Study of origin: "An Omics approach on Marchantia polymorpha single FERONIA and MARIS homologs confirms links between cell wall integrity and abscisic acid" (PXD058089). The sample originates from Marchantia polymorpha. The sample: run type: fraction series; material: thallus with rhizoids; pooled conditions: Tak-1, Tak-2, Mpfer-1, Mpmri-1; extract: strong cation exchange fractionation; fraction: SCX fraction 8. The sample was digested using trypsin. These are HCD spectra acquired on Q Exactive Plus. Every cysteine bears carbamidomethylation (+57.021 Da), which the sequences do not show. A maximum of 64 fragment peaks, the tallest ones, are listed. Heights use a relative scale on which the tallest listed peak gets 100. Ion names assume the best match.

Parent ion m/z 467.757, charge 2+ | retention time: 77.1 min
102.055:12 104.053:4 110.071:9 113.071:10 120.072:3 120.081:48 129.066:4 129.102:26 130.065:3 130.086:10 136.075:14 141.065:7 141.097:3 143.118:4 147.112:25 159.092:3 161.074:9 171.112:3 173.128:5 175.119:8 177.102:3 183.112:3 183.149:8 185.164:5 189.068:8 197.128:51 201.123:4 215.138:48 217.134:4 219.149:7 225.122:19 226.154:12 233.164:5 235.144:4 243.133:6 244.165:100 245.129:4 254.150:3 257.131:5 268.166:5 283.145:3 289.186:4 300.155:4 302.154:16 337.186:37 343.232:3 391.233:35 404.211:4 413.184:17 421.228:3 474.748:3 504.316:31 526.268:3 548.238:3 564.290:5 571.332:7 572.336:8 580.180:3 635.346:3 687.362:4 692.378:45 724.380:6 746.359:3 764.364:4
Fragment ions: y1 +K (147.11) | y2 +P (244.17) | y3 +F (391.23) | y4 +L (504.32) | y6 +GM (692.38) | b2 +EL (243.13) | b3 +G (300.16) | y1-H2O (129.10) | y1-NH3 (130.09) | y2-H2O (226.15) | b2-H2O (225.12) | b4-H2O (413.18) | b5-H2O (526.27) | a1 (102.06) | a2 (215.14) | int LG-CO (143.12) | int GM-CO (161.07) | int LG (171.11) | int GM (189.07) | int ML (245.13) | int LGM (302.15) | imm(M) (104.05) | imm(F) (120.08)
Potential peptides: {"ELGMLFPK": 0.99}
PTMs: none
Molecular formula: C44H71N9O11S
Monoisotopic mass: 933.4994 Da
Source protein: Uncharacterized protein (AXG93_3102s1060, A0A176W869)
Measured neutral mass: 933.499 Da
Residues whose order the peaks leave open: E1-L2